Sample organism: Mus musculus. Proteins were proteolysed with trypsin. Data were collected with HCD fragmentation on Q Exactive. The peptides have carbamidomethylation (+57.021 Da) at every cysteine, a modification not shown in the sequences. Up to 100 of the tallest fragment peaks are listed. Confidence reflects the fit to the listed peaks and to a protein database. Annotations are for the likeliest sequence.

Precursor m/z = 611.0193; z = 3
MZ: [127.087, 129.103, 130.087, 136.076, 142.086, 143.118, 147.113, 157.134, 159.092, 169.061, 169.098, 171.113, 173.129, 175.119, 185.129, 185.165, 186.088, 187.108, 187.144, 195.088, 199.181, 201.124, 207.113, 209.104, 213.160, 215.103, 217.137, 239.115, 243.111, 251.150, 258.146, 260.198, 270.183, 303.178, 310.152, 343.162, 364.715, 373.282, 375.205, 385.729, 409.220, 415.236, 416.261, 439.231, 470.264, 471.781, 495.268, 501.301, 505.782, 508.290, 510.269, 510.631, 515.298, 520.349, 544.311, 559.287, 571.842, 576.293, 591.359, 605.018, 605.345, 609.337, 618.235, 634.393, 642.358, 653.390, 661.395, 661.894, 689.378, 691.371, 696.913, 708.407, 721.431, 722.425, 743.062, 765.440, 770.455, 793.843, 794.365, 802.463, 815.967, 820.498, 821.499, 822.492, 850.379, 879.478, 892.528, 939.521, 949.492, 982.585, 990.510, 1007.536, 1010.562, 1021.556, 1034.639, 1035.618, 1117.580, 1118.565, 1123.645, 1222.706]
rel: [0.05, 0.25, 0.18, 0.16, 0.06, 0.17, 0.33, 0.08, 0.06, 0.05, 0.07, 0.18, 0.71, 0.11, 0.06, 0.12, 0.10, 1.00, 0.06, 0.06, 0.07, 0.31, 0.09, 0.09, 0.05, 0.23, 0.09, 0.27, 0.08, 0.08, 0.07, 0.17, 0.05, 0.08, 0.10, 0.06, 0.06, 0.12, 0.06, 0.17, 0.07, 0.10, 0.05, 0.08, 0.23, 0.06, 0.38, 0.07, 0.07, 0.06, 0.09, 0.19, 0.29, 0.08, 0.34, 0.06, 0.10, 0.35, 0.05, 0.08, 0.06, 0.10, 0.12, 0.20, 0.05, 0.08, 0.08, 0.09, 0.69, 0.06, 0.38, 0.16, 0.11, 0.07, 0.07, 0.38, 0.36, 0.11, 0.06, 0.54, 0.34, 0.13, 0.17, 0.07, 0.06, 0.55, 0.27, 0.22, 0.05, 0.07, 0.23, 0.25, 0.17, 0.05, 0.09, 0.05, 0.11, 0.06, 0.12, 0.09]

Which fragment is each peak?
y1 at 175.119, y3 at 303.178, y4 at 416.261, y5 at 576.293, y6 at 689.378, y7 at 802.463, y8 at 939.521, y8^2 at 470.264, y9 at 1010.562, y9^2 at 505.782, y10 at 1123.645, y11 at 1222.706, y12^2 at 661.395, y13^2 at 696.913, y14^2 at 765.440, y14^3 at 510.631, y15^2 at 815.967, y15^3 at 544.311, b2 at 201.124, b4 at 439.231, b5 at 510.269, b6 at 609.337, b7 at 708.407, b9 at 892.528, b10^2 at 515.298, b11^2 at 571.842, a2 at 173.129, p-H2O^3 at 605.018, p-NH3^3 at 605.345, AVV internal at 270.183, THA internal at 310.152, VTHA internal at 409.220, y12^2 iso1 at 661.894

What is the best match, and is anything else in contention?
TVTHAVVLAHLICLGAR
Certainty: 0.99
Alternative assignments: none
Probable co-eluting peptide: DVQNMNFLLK [z=2] - y1 at 147.113, b2 at 215.103, y2 at 260.198, b3 at 343.162, y3 at 373.282, y4 at 520.349, y5 at 634.393, y7 at 879.478, y8 at 1007.536